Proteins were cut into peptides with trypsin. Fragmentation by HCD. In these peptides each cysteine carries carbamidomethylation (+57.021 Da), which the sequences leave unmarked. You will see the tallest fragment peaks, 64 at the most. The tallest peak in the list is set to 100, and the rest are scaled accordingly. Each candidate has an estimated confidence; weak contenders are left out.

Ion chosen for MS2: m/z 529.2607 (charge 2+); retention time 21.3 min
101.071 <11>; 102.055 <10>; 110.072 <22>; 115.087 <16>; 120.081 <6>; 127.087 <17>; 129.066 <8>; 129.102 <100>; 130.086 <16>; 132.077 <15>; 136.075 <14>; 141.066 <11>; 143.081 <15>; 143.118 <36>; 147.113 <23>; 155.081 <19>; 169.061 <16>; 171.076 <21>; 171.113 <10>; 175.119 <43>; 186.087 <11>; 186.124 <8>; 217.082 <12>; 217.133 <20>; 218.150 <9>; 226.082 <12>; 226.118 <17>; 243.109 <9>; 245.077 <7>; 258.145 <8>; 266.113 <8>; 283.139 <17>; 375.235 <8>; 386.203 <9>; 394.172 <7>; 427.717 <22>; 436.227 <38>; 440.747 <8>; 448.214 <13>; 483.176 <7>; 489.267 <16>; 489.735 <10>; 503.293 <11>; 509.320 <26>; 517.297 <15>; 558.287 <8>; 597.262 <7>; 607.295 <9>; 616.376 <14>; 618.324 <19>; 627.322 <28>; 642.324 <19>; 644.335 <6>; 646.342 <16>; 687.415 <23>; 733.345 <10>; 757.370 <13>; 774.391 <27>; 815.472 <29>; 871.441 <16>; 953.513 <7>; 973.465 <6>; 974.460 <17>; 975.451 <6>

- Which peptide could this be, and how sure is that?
  EGPQELQEK
Match confidence: confident

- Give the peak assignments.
  y1 147.113, y4 517.297, y5 646.342, y6 774.391, y7 871.441, y7 2+ 436.227, y1-H2O 129.102, y1-NH3 130.086, y2-H2O 258.145, y3-H2O 386.203, y6-NH3 757.370, y7-NH3 2+ 427.717, b2-H2O 169.061, b3-H2O 266.113, b4-H2O 394.172, a1 102.055, GPQ internal 283.139, immonium Q 101.071

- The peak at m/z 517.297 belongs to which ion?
  The peak at m/z 517.297 is y4: the last 4 residues (LQEK), charge 1+.

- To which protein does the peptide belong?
  EMILIN-2 (EMILIN2, Q9BXX0), residues 174 to 182.